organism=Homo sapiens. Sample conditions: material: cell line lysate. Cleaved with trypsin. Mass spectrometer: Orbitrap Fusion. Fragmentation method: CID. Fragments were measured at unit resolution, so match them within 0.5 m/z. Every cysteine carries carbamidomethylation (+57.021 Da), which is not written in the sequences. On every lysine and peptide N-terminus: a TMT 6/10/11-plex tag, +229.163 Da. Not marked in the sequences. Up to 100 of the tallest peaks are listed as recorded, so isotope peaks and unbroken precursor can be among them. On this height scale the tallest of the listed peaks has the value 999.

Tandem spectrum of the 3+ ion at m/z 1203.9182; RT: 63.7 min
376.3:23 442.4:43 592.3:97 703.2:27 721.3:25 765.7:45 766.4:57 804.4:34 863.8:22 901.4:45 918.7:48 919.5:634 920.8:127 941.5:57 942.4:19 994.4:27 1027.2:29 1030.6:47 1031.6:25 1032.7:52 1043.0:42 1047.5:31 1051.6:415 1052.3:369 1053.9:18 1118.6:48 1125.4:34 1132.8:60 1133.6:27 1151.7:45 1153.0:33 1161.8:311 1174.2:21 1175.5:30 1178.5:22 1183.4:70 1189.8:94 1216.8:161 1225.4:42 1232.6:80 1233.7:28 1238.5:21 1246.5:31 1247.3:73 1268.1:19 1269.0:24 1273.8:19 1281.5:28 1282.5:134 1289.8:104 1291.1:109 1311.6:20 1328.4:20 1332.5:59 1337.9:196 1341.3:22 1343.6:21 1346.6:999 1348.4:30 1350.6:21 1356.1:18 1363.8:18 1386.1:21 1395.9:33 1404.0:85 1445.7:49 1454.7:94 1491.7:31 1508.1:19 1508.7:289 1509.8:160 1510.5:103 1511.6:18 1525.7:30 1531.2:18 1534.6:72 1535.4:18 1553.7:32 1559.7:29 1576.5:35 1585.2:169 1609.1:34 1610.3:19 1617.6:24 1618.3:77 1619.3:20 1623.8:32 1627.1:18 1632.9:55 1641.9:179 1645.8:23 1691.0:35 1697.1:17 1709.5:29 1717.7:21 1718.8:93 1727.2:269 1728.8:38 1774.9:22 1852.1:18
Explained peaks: y1 +K 376.3, y3 +SE 592.3, y4 +E 721.3, y7 +QPT 1047.5, y8 +A 1118.6, y9 +N 1232.6, y11 +FE 1508.7, y12 +D(+21.98) 1645.8, y15^2 +FFL 1027.2, y17^2 +PN 1132.8, y20^2 +EQG 1289.8, y22^2 +DL 1404.0, y25^2 +TCT 1585.2, b2 +VL 442.4, b7 1032.7, b16^2 1051.6, b18^2 +FE 1189.8, b20^2 +NA 1282.5, y7-NH3 1030.6, y10-H2O 1343.6, y19-NH3^2 1216.8, y6 or b6 919.5, y7-NH3 13C 1031.6, y9 13C 1233.7
Match: VLTCTDLEQGPNFFLDFENAQPTESEK with a sodium ion in place of a proton (+21.982 Da) (unlocalised)
Assignment confidence: 90%
Species: Homo sapiens; Observed mass: 3608.733 Da